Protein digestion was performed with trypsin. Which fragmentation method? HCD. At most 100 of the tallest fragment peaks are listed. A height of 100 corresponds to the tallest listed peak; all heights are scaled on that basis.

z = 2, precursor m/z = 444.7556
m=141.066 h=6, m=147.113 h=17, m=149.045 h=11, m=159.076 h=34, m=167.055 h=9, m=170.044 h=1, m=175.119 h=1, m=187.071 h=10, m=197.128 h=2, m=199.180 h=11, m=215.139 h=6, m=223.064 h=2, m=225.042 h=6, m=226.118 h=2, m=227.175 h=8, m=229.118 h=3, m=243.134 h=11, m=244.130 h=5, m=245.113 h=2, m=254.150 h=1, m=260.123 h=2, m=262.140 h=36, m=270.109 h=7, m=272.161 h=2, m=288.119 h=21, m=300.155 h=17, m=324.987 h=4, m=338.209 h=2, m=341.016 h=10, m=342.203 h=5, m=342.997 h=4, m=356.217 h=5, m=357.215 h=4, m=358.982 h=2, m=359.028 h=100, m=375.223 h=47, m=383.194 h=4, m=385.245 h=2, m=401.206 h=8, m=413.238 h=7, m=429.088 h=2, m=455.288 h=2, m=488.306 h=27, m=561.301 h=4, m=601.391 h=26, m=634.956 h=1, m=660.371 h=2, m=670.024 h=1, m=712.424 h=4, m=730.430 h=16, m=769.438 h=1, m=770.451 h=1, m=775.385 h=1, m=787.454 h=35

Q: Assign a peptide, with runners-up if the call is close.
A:
1. TGELILDK, probability 99%

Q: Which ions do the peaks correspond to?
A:
141.066,b2-H2O
147.113,y1
159.076,b2
187.071,int. GE
199.180,int. LI-CO
215.139,int. EL-CO
227.175,int. LI
229.118,int. LD
243.134,int. EL
244.130,y2-H2O
245.113,y2-NH3
260.123,a3
262.140,y2
270.109,b3-H2O
288.119,b3
300.155,int. GEL
338.209,int. ELI-H2O
342.203,int. ILD
356.217,int. ELI
357.215,y3-H2O
375.223,y3
383.194,b4-H2O
401.206,b4
413.238,int. GELI
455.288,int. LILD
488.306,y4
601.391,y5
712.424,y6-H2O
730.430,y6
769.438,y7-H2O
787.454,y7

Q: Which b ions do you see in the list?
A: b2, b3 and b4.